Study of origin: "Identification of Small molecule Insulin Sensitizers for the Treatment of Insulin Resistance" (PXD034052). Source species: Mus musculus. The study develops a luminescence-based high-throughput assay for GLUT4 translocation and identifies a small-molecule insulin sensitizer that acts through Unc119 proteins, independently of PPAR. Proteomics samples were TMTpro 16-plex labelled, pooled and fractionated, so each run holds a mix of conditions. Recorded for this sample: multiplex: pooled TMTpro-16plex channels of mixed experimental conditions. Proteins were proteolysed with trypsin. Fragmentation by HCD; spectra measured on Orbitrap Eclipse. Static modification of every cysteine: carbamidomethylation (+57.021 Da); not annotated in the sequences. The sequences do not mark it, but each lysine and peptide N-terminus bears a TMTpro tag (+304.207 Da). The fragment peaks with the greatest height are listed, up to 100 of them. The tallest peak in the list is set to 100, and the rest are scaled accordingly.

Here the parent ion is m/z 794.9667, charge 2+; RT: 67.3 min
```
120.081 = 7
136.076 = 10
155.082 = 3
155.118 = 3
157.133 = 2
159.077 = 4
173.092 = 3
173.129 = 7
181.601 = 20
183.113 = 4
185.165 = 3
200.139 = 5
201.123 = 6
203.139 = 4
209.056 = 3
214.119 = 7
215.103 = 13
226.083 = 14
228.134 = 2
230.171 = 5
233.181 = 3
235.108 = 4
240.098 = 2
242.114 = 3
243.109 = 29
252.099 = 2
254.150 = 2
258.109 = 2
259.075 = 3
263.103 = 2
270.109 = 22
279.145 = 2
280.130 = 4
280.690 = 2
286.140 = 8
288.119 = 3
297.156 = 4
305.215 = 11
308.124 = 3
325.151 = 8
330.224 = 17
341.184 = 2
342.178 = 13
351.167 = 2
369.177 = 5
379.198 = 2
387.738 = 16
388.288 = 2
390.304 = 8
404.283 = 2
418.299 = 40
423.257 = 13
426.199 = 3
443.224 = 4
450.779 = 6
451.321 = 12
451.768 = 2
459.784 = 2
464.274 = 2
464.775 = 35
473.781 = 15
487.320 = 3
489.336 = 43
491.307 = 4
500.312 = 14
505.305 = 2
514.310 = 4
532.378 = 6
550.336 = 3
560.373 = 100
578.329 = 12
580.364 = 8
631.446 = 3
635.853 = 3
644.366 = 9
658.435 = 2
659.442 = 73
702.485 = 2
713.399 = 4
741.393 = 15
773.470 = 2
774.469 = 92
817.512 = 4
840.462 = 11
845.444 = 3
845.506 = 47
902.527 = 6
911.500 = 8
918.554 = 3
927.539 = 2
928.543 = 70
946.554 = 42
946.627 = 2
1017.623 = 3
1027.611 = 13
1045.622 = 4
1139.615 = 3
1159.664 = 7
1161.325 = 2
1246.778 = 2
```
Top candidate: LAAVDATVNQVLA
P(correct): 0.99
Mods: only the fixed ones
Theoretical neutral mass: 1587.9157 Da
Matched intensity: 65%
Bond coverage: 10 of 12
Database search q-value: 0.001
Species: Mus musculus
Observed mass: 1587.919 Da
Order not fixed by the main ion series: Q10-V11, L12-A13
Interpreted peaks: 155.08: int AT-H2O; 173.09: int AT; 173.13: int TV-CO; 183.11: int TV-H2O; 200.14: int QV-CO; 201.12: int TV; 203.14: y2; 214.12: int VN; 215.10: int VD; 228.13: int QV; 243.11: int NQ; 270.11: int DAT-H2O; 286.14: int AVD; 288.12: int DAT; 305.22: cleaved tag; 342.18: int VNQ; 390.30: a1; 418.30: b1; 443.22: int TVNQ; 489.34: b2; 532.38: a3; 560.37: b3; 631.45: a4; 659.44: b4; 774.47: b5; 817.51: a6; 845.51: b6; 918.55: a7; 928.54: b7-H2O; 946.55: b7; 1017.62: a8; 1027.61: b8-H2O; 1045.62: b8; 1159.66: b9